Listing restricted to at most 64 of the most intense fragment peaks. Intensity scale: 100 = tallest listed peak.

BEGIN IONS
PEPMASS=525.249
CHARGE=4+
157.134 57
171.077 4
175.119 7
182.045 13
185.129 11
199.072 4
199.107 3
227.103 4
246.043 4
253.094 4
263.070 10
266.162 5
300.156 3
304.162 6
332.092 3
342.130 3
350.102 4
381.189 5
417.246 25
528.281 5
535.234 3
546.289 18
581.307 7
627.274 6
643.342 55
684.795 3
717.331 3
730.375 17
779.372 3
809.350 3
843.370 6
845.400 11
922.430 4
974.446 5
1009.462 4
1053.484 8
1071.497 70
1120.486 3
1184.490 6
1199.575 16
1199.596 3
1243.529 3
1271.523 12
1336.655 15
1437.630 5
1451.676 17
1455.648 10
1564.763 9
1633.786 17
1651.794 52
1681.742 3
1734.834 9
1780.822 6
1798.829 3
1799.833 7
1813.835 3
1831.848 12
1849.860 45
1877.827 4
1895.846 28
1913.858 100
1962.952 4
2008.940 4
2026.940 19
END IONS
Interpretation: AIDM(ox)SIDHKPEDSPELER
Assignment confidence: 0.99
Not ruled out: -
Molecular formula: C87H140N24O34S; Calculated monoisotopic mass: 2096.9684 Da; Matched intensity: 84%; From protein: protein-serine/threonine phosphatase (LOC113505975, A0A7E5WWV2); Position in protein: 485-502; Organism: Trichoplusia ni; Neutral mass: 2096.967 Da
Ions assigned: 157.134 [a2], 175.119 [y1], 185.129 [b2], 199.107 [internal-PE-CO], 227.103 [internal-PE], 253.094 [internal-DH], 263.070 [internal-DM(ox)], 266.162 [internal-HK], 300.156 [b3], 304.162 [y2], 332.092 [internal-DM(ox)S-H2O], 342.130 [internal-PED], 350.102 [internal-DM(ox)S], 381.189 [internal-DHK], 417.246 [y3], 528.281 [y4-H2O], 546.289 [y4], 643.342 [y5], 717.331 [y12-H2O^2], 730.375 [y6], 845.400 [y7], 974.446 [y8], 1053.484 [y9-H2O], 1071.497 [y9], 1199.596 [y10], 1336.655 [y11], 1437.630 [b13-H2O], 1451.676 [y12], 1455.648 [b13], 1564.763 [y13], 1633.786 [y14-H2O], 1651.794 [y14], 1681.742 [b15], 1734.834 [y15-CH4SO], 1780.822 [y15-H2O], 1798.829 [y15], 1849.860 [y16-CH4SO], 1895.846 [y16-H2O], 1913.858 [y16], 1962.952 [y17-CH4SO], 2008.940 [y17-H2O], 2026.940 [y17]

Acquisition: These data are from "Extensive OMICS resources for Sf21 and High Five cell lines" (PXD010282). The study's record names Spodoptera frugiperda and Trichoplusia ni. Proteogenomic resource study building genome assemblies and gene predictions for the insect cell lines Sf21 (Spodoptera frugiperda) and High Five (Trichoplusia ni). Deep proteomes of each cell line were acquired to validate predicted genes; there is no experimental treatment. Experimental condition: strain: High Five; material: cells; extract: tryptic peptides, high pH reversed-phase prefractionated; method: MaxQuant Andromeda peak list, HCD FTMS. Proteins were proteolysed with trypsin. Note that fragments of known charge are reported as if singly charged.